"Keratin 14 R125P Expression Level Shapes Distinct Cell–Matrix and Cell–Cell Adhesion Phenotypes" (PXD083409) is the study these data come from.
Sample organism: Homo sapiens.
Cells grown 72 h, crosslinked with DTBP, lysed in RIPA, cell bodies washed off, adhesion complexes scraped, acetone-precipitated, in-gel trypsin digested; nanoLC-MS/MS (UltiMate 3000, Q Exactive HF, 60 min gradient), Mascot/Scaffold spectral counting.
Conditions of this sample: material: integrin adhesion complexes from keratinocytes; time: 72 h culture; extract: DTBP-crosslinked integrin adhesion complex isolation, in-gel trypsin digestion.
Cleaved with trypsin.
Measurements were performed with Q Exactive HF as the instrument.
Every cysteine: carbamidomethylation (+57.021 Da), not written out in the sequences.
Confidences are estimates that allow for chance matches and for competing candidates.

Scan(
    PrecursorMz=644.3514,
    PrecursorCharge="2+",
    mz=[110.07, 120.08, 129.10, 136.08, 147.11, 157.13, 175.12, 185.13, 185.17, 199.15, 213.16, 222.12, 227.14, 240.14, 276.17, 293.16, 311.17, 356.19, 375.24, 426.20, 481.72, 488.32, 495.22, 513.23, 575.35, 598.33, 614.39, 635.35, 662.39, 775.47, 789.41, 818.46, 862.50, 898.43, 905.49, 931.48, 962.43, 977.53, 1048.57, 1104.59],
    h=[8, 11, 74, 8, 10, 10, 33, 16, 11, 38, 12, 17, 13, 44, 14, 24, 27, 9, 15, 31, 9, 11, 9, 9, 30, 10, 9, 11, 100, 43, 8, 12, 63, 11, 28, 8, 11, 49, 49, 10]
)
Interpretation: [Gln->pyro-Glu]-QKADSLSSLVTR
Conf.: confident
Mods: cyclisation to pyroglutamate on the N-terminus; Intensity explained: 66%; Cleavages seen: 10 of 11; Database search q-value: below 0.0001; Stretches of unproven order: Q1-K2
Matched peaks:
mz,ion
662.39,y6
862.50,y8
1048.57,y10
977.53,y9
240.14,b2
775.47,y7
175.12,y1
426.20,b4
575.35,y5
311.17,b3
293.16,b3-H2O
222.12,b2-H2O
375.24,y3
276.17,y2
213.16,int(LV)
635.35,prec-H2O++
185.17,int(LV-CO)
488.32,y4
495.22,b5-H2O
513.23,b5